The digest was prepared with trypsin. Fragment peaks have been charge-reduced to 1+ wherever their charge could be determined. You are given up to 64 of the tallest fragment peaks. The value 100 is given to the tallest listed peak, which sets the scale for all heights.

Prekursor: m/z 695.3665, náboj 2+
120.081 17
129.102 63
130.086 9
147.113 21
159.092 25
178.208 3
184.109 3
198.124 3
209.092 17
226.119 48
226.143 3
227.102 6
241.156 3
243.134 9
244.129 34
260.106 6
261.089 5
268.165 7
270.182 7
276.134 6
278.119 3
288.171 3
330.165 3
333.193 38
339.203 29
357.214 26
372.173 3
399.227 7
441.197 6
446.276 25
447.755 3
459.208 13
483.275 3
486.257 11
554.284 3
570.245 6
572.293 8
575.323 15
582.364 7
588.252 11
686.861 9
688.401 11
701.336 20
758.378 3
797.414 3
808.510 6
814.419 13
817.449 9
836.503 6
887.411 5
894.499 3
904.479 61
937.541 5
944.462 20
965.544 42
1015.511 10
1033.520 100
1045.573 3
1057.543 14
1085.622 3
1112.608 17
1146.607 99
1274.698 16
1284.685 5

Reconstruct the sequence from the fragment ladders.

Neutral mass 1388.718 Da (precursor m/z 695.3665, 2+).

y series read C-terminus first; origin at water plus a proton (19.018):
y1 147.113: +128.095 = K
y2 333.193: +186.080 = W
y3 446.276: +113.083 = L/I
y4 575.323: +129.047 = E
y5 688.401: +113.078 = L/I
y6 817.449: +129.048 = E
y7 904.479: +87.030 = S
y8 1033.520: +129.041 = E
y9 1146.607: +113.087 = L/I
y10 1274.698: +128.091 = K
Gap between the last y ion and the whole peptide (MH+): 115.03 = D

b series, N-terminal residue first, counted from a proton (1.007):
b2 244.129: +243.122 = a gap consistent with D + K, or R + S
b3 357.214: +113.085 = L/I
b4 486.257: +129.043 = E
b? 944.462: +458.205 = residues left unassigned
b? 1057.543: +113.081 = L/I
Remaining mass between the last b ion and MH+ - H2O: 314.17 = a gap consistent with K + W

Spectrum assigned to DKLESEIELWK (calc. 1388.719 Da). Caveat: nothing in these steps tells L from I.

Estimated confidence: 0.99
Fragment matches:
mz,ion
129.10,y1-H2O
130.09,y1-NH3
147.11,y1
159.09,Imm-W
226.12,b2-H2O
227.10,b2-NH3
243.13,int LE
244.13,b2
330.17,int LES
333.19,y2
339.20,b3-H2O
357.21,b3
446.28,y3
459.21,int LESE
486.26,b4
575.32,y4
686.86,p-NH3^2
688.40,y5
817.45,y6
904.48,y7
944.46,b8
1015.51,y8-H2O
1033.52,y8
1057.54,b9
1146.61,y9
1274.70,y10